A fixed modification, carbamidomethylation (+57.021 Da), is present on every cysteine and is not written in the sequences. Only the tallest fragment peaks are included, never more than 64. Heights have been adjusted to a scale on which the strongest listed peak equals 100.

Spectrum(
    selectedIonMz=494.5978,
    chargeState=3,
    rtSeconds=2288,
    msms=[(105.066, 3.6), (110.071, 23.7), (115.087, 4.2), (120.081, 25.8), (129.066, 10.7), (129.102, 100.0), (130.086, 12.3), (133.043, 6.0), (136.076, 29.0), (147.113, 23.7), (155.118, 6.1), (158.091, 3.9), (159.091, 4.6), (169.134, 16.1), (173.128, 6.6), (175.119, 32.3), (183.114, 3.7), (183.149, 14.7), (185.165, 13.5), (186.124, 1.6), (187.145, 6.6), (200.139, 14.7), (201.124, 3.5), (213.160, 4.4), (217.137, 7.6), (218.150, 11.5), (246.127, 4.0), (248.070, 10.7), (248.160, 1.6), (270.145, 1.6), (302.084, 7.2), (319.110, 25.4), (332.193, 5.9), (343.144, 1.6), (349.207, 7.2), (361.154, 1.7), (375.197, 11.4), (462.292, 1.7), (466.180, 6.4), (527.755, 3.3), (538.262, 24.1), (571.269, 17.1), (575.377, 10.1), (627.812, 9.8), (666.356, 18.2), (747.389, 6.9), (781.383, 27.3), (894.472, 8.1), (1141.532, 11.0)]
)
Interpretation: KVLSCIDKYAER, firm, 99%
Elemental formula: C64H108N18O20S; Calculated mass: 1480.7708 Da; Mass error: +0.5 ppm; Share of listed intensity explained: 33%; Bond coverage: 9 of 11; Measured neutral mass: 1480.772 Da; Residues whose order the peaks leave open: K1-V2, A10-E11
Annotation:
| m/z | ion |
|---|---|
| 175.119 | y1 +R |
| 375.197 | y3 +AE |
| 538.262 | y4 +Y |
| 666.356 | y5 +K |
| 781.383 | y6 +D |
| 894.472 | y7 +I |
| 527.755 | y8(2+) +C |
| 1141.532 | y9 +S |
| 571.269 | y9(2+) |
| 627.812 | y10(2+) +L |
| 158.091 | y1-NH3 |
| 343.144 | int. LSC-H2O |
| 361.154 | int. LSC |
| 133.043 | C(cam) immonium |
| 136.076 | Y immonium |

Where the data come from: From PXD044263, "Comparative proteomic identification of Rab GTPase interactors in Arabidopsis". Source species: Arabidopsis thaliana. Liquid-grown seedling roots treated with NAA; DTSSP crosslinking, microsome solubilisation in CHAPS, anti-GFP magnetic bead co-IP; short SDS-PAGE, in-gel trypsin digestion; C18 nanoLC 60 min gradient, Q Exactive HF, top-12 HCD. Sample details: strain: Col-0; material: roots; treatment: naphthyl acetic acid; dose: 5 µM; time: 3 days after treatment (17 days growth); medium: 0.3x Murashige and Skoog, 1% sucrose, liquid; extract: anti-GFP co-immunoprecipitation of crosslinked microsomes. Peptides were generated by digestion with trypsin.